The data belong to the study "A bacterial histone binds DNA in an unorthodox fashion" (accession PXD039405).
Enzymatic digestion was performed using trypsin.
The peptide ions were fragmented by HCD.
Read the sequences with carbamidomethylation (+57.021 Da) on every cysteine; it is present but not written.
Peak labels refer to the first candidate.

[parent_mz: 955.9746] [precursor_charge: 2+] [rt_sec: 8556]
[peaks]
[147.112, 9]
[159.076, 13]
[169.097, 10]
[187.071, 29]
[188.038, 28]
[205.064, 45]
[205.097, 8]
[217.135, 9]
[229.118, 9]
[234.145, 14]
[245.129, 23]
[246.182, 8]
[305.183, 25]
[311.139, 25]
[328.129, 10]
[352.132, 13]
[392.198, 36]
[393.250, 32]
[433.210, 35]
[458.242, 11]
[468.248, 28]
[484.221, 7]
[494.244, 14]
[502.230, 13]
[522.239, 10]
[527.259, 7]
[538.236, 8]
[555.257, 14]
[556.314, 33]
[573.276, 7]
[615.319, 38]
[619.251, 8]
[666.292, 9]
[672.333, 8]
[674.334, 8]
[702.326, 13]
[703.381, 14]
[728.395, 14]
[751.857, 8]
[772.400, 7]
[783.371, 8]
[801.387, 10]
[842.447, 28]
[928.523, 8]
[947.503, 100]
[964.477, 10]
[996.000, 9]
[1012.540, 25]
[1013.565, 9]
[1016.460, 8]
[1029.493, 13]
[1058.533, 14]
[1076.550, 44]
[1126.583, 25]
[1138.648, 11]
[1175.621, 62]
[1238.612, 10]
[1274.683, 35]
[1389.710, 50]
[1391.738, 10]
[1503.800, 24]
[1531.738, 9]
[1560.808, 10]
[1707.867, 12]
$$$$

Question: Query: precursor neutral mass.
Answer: Evaluating 2 × (m/z − 1.00728) gives 1909.935 Da.

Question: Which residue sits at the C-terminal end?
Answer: K, that is, lysine.

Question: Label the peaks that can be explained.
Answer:
147.112: y1 +K
246.182: y2 +V
393.250: y3 +F
556.314: y4 +Y
703.381: y5 +F
947.503: y7 +PF
1076.550: y8 +E
1175.621: y9 +V
1274.683: y10 +V
1389.710: y11 +D
205.064: b2 +GM(ox)
352.132: b3 +F
522.239: b5 +GL
1058.533: y8-H2O
458.242: b5-CH4SO
619.251: b6-H2O
672.333: b7-CH4SO
494.244: a5
392.198: internal PFF
433.210: internal FGLD
555.257: internal PFFY
702.326: internal PFFYF

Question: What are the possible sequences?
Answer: GM(ox)FGLDVVEPFFYFVK, 0.99

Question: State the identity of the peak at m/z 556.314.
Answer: The peak at m/z 556.314 is the ion y4, which here means the last 4 residues (YFVK), charge 1+.

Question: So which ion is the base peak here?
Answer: The ion observed at m/z 947.503 is y7. It represents the last 7 residues (PFFYFVK), charge 1+.